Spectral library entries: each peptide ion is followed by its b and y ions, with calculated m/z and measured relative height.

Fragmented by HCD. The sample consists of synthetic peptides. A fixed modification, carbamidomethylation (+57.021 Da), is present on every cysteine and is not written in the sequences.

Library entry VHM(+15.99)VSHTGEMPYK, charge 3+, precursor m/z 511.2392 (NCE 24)
{"mz": 147.113, "i": 25} y1
{"mz": 237.135, "i": 55} b2
{"mz": 354.168, "i": 30} b6 2+
{"mz": 404.692, "i": 18} b7 2+
{"mz": 413.194, "i": 9} y7 2+
{"mz": 497.724, "i": 20} b9 2+
{"mz": 563.244, "i": 16} b10 2+
{"mz": 611.771, "i": 11} b11 2+
{"mz": 648.292, "i": 100} y11 2+
{"mz": 693.302, "i": 11} b12 2+
{"mz": 716.821, "i": 16} y12 2+
{"mz": 724.333, "i": 24} y6
{"mz": 825.381, "i": 27} y7

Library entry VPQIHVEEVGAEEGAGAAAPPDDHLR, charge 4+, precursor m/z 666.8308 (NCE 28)
{"mz": 175.119, "i": 3} y1
{"mz": 197.128, "i": 3} b2
{"mz": 288.169, "i": 1} b5 2+
{"mz": 288.203, "i": 1} y2
{"mz": 325.187, "i": 1} b3
{"mz": 328.162, "i": 4} y5 2+
{"mz": 376.688, "i": 4} y6 2+
{"mz": 402.224, "i": 2} b7 2+
{"mz": 425.214, "i": 100} y7 2+
{"mz": 438.271, "i": 1} b4
{"mz": 460.733, "i": 11} y8 2+
{"mz": 466.745, "i": 15} b8 2+
{"mz": 496.251, "i": 7} y9 2+
{"mz": 516.280, "i": 9} b9 2+
{"mz": 526.250, "i": 1} y16 3+
{"mz": 531.770, "i": 4} y10 2+
{"mz": 540.289, "i": 4} y4
{"mz": 544.790, "i": 9} b10 2+
{"mz": 560.281, "i": 10} y11 2+
{"mz": 575.330, "i": 5} b5
{"mz": 580.309, "i": 7} b11 2+
{"mz": 595.799, "i": 6} y12 2+
{"mz": 624.310, "i": 11} y13 2+
{"mz": 644.830, "i": 11} b12 2+
{"mz": 655.316, "i": 3} y5
{"mz": 674.398, "i": 3} b6
{"mz": 688.831, "i": 10} y14 2+
{"mz": 709.352, "i": 9} b13 2+
{"mz": 737.862, "i": 15} b14 2+
{"mz": 752.369, "i": 25} y6
{"mz": 753.353, "i": 12} y15 2+
{"mz": 773.381, "i": 6} b15 2+
{"mz": 788.871, "i": 5} y16 2+
{"mz": 801.892, "i": 23} b16 2+
{"mz": 817.382, "i": 7} y17 2+
{"mz": 823.398, "i": 7} y24 3+
{"mz": 837.410, "i": 10} b17 2+
{"mz": 849.421, "i": 84} y7
{"mz": 855.749, "i": 2} y25 3+
{"mz": 872.929, "i": 3} b18 2+
{"mz": 908.447, "i": 2} b19 2+
{"mz": 920.458, "i": 15} y8
{"mz": 932.484, "i": 12} b8
{"mz": 991.496, "i": 9} y9
{"mz": 1031.552, "i": 6} b9
{"mz": 1062.533, "i": 2} y10
{"mz": 1088.573, "i": 3} b10
{"mz": 1119.554, "i": 2} y11
{"mz": 1159.611, "i": 5} b11
{"mz": 1288.653, "i": 3} b12

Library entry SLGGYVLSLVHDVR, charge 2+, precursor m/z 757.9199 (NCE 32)
{"mz": 175.119, "i": 23} y1
{"mz": 201.123, "i": 18} b2
{"mz": 258.145, "i": 46} b3
{"mz": 274.187, "i": 54} y2
{"mz": 478.230, "i": 20} b5
{"mz": 526.273, "i": 18} y4
{"mz": 625.342, "i": 30} y5
{"mz": 657.862, "i": 18} y12 2+
{"mz": 738.426, "i": 17} y6
{"mz": 825.458, "i": 77} y7
{"mz": 938.542, "i": 100} y8
{"mz": 1037.610, "i": 64} y9
{"mz": 1200.674, "i": 13} y10
{"mz": 1314.716, "i": 35} y12